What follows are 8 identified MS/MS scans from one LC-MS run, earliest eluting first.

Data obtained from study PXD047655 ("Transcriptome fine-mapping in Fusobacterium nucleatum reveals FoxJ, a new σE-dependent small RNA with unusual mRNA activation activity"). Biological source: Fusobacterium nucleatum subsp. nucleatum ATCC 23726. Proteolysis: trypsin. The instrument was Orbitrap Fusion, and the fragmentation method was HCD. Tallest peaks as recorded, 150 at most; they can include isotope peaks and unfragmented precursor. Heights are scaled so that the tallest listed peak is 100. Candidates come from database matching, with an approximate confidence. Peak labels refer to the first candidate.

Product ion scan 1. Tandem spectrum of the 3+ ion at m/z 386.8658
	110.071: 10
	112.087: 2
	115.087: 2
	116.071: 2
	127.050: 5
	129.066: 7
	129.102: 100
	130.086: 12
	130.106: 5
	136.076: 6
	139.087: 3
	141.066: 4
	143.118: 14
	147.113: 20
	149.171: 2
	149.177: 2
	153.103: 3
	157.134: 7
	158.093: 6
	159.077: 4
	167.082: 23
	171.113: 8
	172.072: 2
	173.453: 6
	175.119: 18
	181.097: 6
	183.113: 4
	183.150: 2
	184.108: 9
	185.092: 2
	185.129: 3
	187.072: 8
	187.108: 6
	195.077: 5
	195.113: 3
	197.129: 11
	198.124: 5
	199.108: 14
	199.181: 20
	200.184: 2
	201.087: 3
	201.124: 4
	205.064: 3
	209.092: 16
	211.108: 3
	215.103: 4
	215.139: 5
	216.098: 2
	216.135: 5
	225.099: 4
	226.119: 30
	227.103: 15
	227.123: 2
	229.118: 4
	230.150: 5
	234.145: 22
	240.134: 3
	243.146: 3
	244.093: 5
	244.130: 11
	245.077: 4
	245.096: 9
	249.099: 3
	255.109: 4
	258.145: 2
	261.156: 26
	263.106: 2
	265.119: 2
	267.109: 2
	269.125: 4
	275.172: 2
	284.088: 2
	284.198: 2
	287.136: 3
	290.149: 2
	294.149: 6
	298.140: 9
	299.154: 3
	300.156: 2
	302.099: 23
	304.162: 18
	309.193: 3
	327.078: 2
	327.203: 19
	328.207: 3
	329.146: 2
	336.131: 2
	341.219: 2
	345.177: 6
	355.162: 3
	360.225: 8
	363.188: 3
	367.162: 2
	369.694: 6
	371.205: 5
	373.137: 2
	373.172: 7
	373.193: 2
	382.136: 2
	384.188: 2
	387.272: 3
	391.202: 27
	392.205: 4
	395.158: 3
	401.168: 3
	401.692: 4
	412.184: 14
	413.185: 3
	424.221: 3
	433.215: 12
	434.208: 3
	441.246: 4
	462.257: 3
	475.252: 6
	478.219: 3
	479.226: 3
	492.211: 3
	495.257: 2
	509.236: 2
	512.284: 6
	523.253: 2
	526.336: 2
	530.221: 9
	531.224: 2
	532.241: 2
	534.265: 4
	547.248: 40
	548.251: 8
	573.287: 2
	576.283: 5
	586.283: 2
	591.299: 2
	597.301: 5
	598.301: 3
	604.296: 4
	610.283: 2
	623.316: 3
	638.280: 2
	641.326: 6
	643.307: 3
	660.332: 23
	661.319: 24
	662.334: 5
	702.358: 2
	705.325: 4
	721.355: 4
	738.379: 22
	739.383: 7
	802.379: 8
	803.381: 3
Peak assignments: 147.113 y1, 294.149 y2, 391.202 y3, 576.283 y5, 705.325 y6, 802.379 y7, 401.692 y7(2+), 523.253 y9(2+), 229.118 b2, 129.102 y1-H2O, 130.086 y1-NH3, 230.150 y2-CH4SO, 327.203 y3-CH4SO, 373.193 y3-H2O, 441.246 y4-CH4SO, 512.284 y5-CH4SO, 641.326 y6-CH4SO, 738.379 y7-CH4SO, 369.694 y7-CH4SO(2+), 211.108 b2-H2O, 424.221 b8-H2O(2+), 201.124 a2, 130.106 y1-H2O iso1, 328.207 y3-CH4SO iso1, 392.205 y3 iso1, 739.383 y7-CH4SO iso1, 803.381 y7 iso1
Assignment: IDKPEANPM[+15.9949]K - 0.90
Modifications: oxidation on M9 | Chemical formula: C49H83N13O17S | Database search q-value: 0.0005 | Order not shown by the fragments: A6-N7

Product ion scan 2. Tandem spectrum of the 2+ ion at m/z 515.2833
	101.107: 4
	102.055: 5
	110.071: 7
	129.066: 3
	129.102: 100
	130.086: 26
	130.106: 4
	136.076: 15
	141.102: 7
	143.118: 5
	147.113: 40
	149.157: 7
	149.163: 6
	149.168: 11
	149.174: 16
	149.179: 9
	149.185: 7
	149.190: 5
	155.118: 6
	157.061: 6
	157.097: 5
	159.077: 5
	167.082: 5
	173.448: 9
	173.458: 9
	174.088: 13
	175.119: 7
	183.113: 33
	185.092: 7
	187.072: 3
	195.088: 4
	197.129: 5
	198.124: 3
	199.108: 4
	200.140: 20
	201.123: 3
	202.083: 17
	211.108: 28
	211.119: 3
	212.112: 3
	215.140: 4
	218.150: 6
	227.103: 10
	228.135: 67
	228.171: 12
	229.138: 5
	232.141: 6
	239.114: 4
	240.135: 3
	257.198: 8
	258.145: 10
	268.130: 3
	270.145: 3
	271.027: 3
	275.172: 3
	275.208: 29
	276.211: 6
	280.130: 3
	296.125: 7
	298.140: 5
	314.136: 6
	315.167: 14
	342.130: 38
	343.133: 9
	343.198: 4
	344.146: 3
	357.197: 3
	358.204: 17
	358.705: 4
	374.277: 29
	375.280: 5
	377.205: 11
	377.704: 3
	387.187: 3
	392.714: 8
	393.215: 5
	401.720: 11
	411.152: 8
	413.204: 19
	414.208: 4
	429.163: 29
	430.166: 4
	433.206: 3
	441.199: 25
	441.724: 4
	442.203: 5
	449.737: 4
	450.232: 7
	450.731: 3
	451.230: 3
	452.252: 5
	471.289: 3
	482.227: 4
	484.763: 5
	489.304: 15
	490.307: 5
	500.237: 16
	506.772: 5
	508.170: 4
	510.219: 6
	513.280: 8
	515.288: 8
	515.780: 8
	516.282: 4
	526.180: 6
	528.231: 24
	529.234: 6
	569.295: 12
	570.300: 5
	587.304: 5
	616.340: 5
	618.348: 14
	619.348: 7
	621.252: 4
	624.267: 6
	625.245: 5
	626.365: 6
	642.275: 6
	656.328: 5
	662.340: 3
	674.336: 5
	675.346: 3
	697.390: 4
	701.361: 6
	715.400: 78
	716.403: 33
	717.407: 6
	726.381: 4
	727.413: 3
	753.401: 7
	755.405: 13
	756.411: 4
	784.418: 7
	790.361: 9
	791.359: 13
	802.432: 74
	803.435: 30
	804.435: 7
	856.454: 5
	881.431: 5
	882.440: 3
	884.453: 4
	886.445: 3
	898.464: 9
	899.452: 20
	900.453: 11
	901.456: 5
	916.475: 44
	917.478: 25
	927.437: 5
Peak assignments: 147.113 y1, 275.208 y2, 374.277 y3, 489.304 y4, 618.348 y5, 715.400 y6, 358.204 y6(2+), 802.432 y7, 401.720 y7(2+), 916.475 y8, 228.135 b2, 315.167 b3, 129.102 y1-H2O, 130.086 y1-NH3, 257.198 y2-H2O, 471.289 y4-H2O, 697.390 y6-H2O, 784.418 y7-H2O, 392.714 y7-H2O(2+), 898.464 y8-H2O, 899.452 y8-NH3, 449.737 y8-H2O(2+), 450.232 y8-NH3(2+), 211.108 b2-NH3, 298.140 b3-NH3, 200.140 a2, 506.772 p-NH3(2+), 157.097 int SP-CO, 167.082 int SP-H2O, 174.088 int NS-CO, 185.092 int SP, 199.108 int PE-CO, 202.083 int NS, 227.103 int PE, 228.171 int VK, 296.125 int SPE-H2O, 314.136 int SPE, 342.130 int PED, 343.198 int DVK, 344.146 int EDV, 429.163 int SPED, 441.199 int PEDV, 569.295 int PEDVK, 101.107 imm K, 102.055 imm E, 130.106 y1-H2O iso1, 212.112 b2-NH3 iso1, 229.138 b2 iso1, 276.211 y2 iso1, 343.133 int PED iso1, 358.705 y6(2+) iso1, 375.280 y3 iso1, 393.215 y7-H2O(2+) iso1, 430.166 int SPED iso1, 442.203 int PEDV iso1, 450.731 y8-NH3(2+) iso1, 490.307 y4 iso1, 570.300 int PEDVK iso1, 619.348 y5 iso1, 716.403 y6 iso1, 717.407 y6 iso2, 803.435 y7 iso1, 804.435 y7 iso2, 900.453 y8-NH3 iso1, 901.456 y8-NH3 iso2, 917.478 y8 iso1
Assignment: INSPEDVKK - 0.99
Modifications: none | Chemical formula: C44H76N12O16 | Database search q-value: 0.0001 | Order not shown by the fragments: none
Probable co-eluting peptide: IRNEIEEK (2+, m/z 515.78): 513.280 b4, 626.365 b5, 755.405 b6, 884.453 b7

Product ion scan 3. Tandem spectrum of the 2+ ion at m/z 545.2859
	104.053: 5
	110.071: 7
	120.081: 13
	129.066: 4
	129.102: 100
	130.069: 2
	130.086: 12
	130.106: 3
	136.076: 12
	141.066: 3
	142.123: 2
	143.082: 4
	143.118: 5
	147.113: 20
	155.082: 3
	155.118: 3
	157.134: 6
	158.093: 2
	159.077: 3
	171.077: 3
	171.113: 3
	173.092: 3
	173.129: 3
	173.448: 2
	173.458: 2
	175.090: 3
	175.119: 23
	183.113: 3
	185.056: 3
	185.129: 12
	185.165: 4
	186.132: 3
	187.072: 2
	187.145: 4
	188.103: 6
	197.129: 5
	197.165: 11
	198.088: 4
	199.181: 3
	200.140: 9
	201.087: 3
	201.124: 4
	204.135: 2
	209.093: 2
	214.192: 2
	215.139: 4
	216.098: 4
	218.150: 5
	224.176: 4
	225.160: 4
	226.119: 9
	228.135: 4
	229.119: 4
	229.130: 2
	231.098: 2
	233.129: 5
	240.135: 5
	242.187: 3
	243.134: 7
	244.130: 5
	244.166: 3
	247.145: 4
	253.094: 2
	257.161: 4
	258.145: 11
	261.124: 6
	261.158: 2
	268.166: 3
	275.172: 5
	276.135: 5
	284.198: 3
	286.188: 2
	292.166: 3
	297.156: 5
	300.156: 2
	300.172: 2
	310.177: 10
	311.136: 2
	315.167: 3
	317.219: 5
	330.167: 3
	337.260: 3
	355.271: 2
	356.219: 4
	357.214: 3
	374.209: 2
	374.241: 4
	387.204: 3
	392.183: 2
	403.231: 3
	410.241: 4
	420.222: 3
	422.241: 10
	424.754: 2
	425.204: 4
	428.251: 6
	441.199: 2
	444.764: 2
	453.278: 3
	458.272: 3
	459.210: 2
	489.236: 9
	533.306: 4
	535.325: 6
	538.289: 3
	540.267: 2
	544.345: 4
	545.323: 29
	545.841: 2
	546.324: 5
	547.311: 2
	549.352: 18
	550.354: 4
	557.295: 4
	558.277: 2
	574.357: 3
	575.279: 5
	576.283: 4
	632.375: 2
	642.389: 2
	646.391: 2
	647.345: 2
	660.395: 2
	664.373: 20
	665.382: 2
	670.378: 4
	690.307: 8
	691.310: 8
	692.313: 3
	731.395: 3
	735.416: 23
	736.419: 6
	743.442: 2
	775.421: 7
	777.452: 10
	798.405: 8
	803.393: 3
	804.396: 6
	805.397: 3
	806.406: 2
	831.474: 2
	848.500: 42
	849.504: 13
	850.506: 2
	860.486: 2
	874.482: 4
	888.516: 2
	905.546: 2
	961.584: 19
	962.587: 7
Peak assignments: 147.113 y1, 310.177 y2, 425.204 y3, 538.289 y4, 798.405 y6, 292.166 b2, 129.102 y1-H2O, 130.086 y1-NH3, 136.076 imm Y, 130.106 y1-H2O iso1
Assignment: KYPYLDYK - 0.90
Modifications: none | Chemical formula: C54H76N10O14 | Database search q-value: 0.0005 | Order not shown by the fragments: K1-Y2, P3-Y4
Probable co-eluting peptide: LAVIDGDVER (2+, m/z 543.79): 175.119 y1, 185.129 b2, 284.198 b3, 403.231 y3, 575.279 y5, 690.307 y6, 803.393 y7

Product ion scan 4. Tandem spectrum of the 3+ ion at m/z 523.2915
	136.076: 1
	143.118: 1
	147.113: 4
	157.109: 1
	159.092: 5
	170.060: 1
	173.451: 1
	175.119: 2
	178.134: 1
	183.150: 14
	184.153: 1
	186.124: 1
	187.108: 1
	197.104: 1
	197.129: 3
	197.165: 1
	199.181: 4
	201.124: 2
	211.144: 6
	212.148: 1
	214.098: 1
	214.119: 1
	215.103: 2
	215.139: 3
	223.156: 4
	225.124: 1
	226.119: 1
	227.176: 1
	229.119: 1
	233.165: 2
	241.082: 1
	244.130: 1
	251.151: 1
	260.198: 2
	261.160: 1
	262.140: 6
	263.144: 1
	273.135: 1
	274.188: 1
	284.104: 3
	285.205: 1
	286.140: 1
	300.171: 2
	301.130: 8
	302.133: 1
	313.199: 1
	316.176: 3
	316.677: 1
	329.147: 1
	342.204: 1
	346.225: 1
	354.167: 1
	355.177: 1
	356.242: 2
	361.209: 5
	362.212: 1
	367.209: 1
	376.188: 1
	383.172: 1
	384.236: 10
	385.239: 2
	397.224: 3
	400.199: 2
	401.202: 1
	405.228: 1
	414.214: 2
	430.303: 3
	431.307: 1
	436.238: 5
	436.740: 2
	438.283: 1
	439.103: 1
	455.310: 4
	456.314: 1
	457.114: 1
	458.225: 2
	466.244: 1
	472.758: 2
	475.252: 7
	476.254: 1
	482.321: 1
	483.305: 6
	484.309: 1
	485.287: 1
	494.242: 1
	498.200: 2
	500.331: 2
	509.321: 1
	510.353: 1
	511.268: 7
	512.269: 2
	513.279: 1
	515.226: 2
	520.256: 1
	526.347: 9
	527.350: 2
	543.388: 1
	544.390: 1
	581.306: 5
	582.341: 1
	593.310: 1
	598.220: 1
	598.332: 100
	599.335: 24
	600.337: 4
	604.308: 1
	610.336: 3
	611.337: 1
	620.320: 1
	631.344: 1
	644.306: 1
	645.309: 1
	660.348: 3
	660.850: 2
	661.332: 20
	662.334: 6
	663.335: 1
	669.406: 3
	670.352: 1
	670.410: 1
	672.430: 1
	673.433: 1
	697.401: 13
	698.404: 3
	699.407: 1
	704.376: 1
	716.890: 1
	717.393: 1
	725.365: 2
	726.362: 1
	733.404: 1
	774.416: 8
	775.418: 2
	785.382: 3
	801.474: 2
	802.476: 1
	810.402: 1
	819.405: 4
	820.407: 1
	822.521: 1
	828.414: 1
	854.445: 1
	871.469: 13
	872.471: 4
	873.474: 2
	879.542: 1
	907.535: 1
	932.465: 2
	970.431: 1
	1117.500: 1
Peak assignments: 147.113 y1, 262.140 y2, 361.209 y3, 475.252 y4, 661.332 y5, 774.416 y6, 871.469 y7, 436.238 y7(2+), 313.199 b3, 384.236 b4, 483.305 b5, 598.332 b6, 697.401 b7, 907.535 b9, 244.130 y2-H2O, 458.225 y4-NH3, 644.306 y5-NH3, 854.445 y7-NH3, 197.104 b2-NH3, 367.209 b4-NH3, 581.306 b6-NH3, 285.205 a3, 356.242 a4, 455.310 a5, 669.406 a7, 879.542 a9, 183.150 int PI-CO, 186.124 int NV-CO, 187.108 int VD-CO, 197.129 int VP, 211.144 int PI, 214.119 int NV, 215.103 int VD, 273.135 int WN-CO, 286.140 int AVD, 300.171 int IW, 301.130 int WN, 329.147 int NVD, 397.224 int PIW, 400.199 int WNV, 414.214 int IWN, 511.268 int PIWN, 515.226 int WNVD, 610.336 int PIWNV, 725.365 int PIWNVD, 159.092 imm W, 184.153 int PI-CO iso1, 212.148 int PI iso1, 263.144 y2 iso1, 302.133 int WN iso1, 362.212 y3 iso1, 385.239 b4 iso1, 401.202 int WNV iso1, 436.740 y7(2+) iso1, 456.314 a5 iso1, 476.254 y4 iso1, 484.309 b5 iso1, 512.269 int PIWN iso1, 599.335 b6 iso1, 600.337 b6 iso2, 611.337 int PIWNV iso1, 645.309 y5-NH3 iso1, 662.334 y5 iso1, 663.335 y5 iso2, 670.410 a7 iso1, 698.404 b7 iso1, 699.407 b7 iso2, 726.362 int PIWNVD iso1, 775.418 y6 iso1, 872.471 y7 iso1, 873.474 y7 iso2
Assignment: RGVAVDVPIWNVDK - 0.99
Modifications: none | Chemical formula: C71H114N20O20 | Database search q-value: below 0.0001 | Order not shown by the fragments: R1-V3

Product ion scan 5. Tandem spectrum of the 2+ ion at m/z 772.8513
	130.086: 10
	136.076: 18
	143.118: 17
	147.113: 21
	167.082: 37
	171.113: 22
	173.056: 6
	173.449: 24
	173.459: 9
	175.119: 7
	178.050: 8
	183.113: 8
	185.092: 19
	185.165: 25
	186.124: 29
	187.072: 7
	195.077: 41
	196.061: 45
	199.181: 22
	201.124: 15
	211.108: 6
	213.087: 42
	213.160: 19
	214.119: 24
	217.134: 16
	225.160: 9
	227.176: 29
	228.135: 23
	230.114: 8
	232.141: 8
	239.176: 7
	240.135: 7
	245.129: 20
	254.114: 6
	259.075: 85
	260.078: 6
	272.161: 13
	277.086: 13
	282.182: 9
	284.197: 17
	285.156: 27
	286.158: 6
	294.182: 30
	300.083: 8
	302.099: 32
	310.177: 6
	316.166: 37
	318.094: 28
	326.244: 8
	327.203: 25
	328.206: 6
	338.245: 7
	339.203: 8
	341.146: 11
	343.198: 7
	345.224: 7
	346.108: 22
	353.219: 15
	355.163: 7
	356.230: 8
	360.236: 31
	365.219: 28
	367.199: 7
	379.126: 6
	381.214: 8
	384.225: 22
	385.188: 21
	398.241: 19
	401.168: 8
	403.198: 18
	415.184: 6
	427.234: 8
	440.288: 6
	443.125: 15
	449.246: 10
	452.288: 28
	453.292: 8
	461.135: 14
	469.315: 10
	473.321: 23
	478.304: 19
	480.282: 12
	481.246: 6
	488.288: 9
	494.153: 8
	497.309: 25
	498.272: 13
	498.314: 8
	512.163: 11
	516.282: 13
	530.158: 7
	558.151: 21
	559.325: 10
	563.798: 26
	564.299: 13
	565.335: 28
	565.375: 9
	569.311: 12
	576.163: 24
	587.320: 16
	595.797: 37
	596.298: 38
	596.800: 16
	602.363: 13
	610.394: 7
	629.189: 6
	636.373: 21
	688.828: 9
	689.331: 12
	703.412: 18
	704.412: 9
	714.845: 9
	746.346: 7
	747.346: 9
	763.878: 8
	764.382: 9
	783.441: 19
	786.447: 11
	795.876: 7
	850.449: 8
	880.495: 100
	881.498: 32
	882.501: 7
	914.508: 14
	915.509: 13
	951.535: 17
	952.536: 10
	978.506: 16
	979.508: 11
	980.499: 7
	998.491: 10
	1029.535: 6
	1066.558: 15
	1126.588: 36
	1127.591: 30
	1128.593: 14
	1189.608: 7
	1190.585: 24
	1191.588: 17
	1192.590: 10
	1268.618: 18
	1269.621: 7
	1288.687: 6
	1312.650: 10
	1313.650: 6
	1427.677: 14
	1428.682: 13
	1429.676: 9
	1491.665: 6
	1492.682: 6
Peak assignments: 147.113 y1, 294.182 y2, 365.219 y3, 478.304 y4, 565.335 y5, 636.373 y6, 783.441 y7, 880.495 y8, 951.535 y9, 1066.558 y10, 1268.618 y12, 277.086 b2, 130.086 y1-NH3, 213.087 b2-CH4SO, 259.075 b2-H2O, 346.108 b3-H2O, 461.135 b4-H2O, 576.163 b5-H2O, 272.161 int ASL, 300.083 int SDD-H2O, 302.099 int DDA, 316.166 int APF, 318.094 int SDD, 343.198 int ASLA, 403.198 int PFAS, 516.282 int PFASL, 587.320 int PFASLA, 260.078 b2-H2O iso1, 881.498 y8 iso1, 882.501 y8 iso2, 952.536 y9 iso1, 1269.621 y12 iso1
Assignment: EM[+15.9949]SDDAPFASLAFK - 0.99
Modifications: oxidation on M2 | Chemical formula: C68H101N15O24S | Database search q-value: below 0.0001 | Order not shown by the fragments: E1-M2, S3-D4

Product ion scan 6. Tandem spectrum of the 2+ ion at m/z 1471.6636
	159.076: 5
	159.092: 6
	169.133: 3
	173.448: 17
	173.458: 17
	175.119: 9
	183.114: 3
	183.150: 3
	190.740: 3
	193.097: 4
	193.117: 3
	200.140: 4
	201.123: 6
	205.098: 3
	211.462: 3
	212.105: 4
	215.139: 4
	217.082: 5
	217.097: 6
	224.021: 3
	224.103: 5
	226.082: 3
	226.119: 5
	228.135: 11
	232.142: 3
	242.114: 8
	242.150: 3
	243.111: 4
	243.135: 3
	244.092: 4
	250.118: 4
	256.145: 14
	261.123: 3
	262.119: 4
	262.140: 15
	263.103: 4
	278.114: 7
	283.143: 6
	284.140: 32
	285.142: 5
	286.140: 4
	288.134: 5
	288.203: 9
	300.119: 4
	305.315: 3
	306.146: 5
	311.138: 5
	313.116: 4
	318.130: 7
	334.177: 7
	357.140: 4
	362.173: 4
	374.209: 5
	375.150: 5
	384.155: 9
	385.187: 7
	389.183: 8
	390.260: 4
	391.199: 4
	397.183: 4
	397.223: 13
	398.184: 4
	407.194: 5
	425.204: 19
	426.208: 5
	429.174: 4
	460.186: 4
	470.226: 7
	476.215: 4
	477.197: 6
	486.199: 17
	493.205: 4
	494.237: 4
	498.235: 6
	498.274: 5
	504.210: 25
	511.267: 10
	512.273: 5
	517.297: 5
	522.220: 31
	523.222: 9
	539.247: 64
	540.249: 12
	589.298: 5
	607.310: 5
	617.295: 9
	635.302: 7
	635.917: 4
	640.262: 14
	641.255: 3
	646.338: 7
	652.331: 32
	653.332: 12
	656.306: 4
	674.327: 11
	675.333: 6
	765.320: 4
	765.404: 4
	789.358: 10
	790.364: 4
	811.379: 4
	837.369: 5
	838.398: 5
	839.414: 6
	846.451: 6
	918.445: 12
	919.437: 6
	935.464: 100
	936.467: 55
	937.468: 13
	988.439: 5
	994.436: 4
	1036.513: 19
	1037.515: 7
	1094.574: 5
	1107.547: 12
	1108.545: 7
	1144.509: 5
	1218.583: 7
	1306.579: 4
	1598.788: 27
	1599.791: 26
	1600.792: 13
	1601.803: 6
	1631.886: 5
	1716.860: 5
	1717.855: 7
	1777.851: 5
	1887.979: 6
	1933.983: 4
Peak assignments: 262.140 y2, 425.204 y3, 539.247 y4, 652.331 y5, 935.464 y7, 1036.513 y8, 1107.547 y9, 205.098 b2, 306.146 b3, 407.194 b4, 522.220 b5, 635.302 b6, 918.445 y7-NH3, 1218.583 y10-NH3, 288.134 b3-H2O, 389.183 b4-H2O, 504.210 b5-H2O, 617.295 b6-H2O, 607.310 a6, 159.076 int GT, 200.140 int IN-CO, 217.082 int TD, 228.135 int IN, 243.111 int QN, 244.092 int DQ, 250.118 int NY-CO, 256.145 int PW-CO, 262.119 int FN, 278.114 int NY, 283.143 int YF-CO, 284.140 int PW, 286.140 int DIG, 300.119 int TTD-H2O, 311.138 int YF, 318.130 int TTD, 334.177 int IGY, 375.150 int GTTD, 384.155 int GYY, 385.187 int TPW, 391.199 int INY, 397.223 int PWI, 429.174 int NADQ, 498.274 int TPWI, 511.267 int PWIN, 674.327 int PWINY, 789.358 int PWINYD, 159.092 imm W, 285.142 int PW iso1, 426.208 y3 iso1, 512.273 int PWIN iso1, 523.222 b5 iso1, 540.249 y4 iso1, 653.332 y5 iso1, 675.333 int PWINY iso1, 790.364 int PWINYD iso1, 936.467 y7 iso1, 937.468 y7 iso2, 1037.515 y8 iso1, 1108.545 y9 iso1
Assignment: FGTTDIGYYFNADQNQATPWINYDK - 0.99
Modifications: none | Chemical formula: C135H184N32O43 | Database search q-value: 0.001 | Order not shown by the fragments: F1-G2, G7-Q16, P19-W20, D24-K25

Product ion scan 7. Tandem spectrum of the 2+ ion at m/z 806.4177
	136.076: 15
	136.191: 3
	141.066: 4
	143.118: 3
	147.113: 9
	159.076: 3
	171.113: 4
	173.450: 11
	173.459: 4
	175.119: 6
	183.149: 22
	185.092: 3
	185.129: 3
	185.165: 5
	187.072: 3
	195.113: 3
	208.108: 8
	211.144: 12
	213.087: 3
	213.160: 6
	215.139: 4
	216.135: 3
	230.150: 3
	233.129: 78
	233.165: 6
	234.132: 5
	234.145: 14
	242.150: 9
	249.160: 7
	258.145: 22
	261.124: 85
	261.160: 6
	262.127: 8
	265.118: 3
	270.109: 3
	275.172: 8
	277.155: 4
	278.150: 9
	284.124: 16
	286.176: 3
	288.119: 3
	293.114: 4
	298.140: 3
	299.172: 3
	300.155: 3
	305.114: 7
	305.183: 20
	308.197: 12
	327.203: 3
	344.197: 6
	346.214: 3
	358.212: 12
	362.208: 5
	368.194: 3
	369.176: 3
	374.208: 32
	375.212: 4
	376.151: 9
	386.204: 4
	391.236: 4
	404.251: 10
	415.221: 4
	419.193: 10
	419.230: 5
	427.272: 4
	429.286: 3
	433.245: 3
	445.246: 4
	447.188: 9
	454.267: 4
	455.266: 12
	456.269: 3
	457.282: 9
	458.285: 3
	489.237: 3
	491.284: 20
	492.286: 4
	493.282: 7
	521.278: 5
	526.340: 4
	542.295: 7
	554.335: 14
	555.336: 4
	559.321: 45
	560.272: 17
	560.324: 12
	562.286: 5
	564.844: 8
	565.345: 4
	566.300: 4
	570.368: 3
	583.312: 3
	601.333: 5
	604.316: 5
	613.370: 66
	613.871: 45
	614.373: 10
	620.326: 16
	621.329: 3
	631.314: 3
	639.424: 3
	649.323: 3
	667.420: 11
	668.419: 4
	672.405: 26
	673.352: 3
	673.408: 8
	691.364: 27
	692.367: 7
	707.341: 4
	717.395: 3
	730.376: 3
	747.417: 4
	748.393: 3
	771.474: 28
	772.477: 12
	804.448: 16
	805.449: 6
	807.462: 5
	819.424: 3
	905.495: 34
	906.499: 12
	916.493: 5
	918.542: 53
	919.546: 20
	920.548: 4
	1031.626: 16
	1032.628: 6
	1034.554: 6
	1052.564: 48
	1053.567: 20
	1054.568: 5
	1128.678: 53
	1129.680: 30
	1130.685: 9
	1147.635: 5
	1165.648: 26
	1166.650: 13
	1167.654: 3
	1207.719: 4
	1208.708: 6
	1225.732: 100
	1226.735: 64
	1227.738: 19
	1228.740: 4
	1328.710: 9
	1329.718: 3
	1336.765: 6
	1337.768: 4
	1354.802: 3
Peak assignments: 147.113 y1, 234.145 y2, 305.183 y3, 404.251 y4, 491.284 y5, 620.326 y6, 691.364 y7, 804.448 y8, 905.495 y9, 1052.564 y10, 1165.648 y11, 1328.710 y12, 187.072 b2, 284.124 b3, 447.188 b4, 560.272 b5, 707.341 b6, 216.135 y2-H2O, 673.352 y7-H2O, 1034.554 y10-H2O, 1147.635 y11-H2O, 159.076 a2, 419.193 a4, 270.109 int AES-H2O, 286.176 int TLA, 288.119 int AES, 344.197 int LFT-H2O, 362.208 int LFT, 374.208 int PYL, 376.151 int DPY, 415.221 int TLAE, 433.245 int FTLA, 489.237 int DPYL, 521.278 int PYLF, 136.076 imm Y, 375.212 int PYL iso1, 492.286 y5 iso1, 621.329 y6 iso1, 692.367 y7 iso1, 805.449 y8 iso1, 906.499 y9 iso1, 1053.567 y10 iso1, 1054.568 y10 iso2, 1166.650 y11 iso1, 1167.654 y11 iso2, 1329.718 y12 iso1
Assignment: ADPYLFTLAESVASK - 0.99
Modifications: none | Chemical formula: C74H114N16O24 | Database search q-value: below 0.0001 | Order not shown by the fragments: A1-D2
Probable co-eluting peptide: SGIQPPIFVIPSLSR (2+, m/z 805.97): 175.119 y1, 258.145 b3, 386.204 b4, 559.321 y5, 672.405 y6, 771.474 y7, 918.542 y8, 1031.626 y9, 1128.678 y10, 1225.732 y11

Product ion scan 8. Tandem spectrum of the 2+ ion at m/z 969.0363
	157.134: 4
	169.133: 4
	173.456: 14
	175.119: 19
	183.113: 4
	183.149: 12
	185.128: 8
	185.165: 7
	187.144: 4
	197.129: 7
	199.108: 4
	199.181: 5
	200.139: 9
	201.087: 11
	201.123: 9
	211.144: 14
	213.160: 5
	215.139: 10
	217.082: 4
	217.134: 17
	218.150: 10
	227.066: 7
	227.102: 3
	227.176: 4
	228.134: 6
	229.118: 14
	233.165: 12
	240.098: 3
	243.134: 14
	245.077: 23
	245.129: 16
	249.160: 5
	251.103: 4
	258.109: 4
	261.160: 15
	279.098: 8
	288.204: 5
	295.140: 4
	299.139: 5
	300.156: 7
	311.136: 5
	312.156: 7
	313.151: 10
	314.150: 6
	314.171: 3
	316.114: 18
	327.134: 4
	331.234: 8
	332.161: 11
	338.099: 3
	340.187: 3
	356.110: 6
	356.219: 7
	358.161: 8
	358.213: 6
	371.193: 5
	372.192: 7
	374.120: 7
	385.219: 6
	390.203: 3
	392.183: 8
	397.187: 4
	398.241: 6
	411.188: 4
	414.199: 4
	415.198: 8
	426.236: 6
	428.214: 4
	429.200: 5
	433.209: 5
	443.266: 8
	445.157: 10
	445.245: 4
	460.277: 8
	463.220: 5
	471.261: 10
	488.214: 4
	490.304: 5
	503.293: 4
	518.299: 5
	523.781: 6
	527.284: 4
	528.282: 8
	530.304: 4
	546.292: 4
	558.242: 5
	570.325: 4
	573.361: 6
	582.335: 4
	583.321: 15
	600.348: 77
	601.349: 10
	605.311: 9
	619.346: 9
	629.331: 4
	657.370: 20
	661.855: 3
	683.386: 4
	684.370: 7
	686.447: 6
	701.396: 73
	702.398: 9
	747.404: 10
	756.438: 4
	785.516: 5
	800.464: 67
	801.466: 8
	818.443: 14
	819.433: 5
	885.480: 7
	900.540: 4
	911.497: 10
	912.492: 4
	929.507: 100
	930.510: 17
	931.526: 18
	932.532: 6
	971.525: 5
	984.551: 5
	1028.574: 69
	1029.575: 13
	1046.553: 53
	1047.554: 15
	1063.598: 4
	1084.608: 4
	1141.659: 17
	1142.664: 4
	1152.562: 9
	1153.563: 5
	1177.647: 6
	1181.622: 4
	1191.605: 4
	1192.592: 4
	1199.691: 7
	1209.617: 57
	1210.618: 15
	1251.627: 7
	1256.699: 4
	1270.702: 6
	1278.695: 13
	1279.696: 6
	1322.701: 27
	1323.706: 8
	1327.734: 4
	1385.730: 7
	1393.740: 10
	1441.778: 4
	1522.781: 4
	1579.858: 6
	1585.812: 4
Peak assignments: 218.150 y2, 331.234 y3, 460.277 y4, 573.361 y5, 686.447 y6, 785.516 y7, 900.540 y8, 1063.598 y9, 1177.647 y10, 1278.695 y11, 1579.858 y14, 211.144 b2, 358.213 b3, 445.245 b4, 546.292 b5, 1152.562 b10, 1251.627 b11, 200.139 y2-H2O, 201.123 y2-NH3, 528.282 b5-H2O, 183.149 a2, 518.299 a5, 1153.563 b10 iso1, 1279.696 y11 iso1
Assignment: IPFSTLTNYDVLLELAK - 0.90
Modifications: none | Chemical formula: C91H145N19O27 | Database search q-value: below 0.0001 | Order not shown by the fragments: I1-P2, A16-K17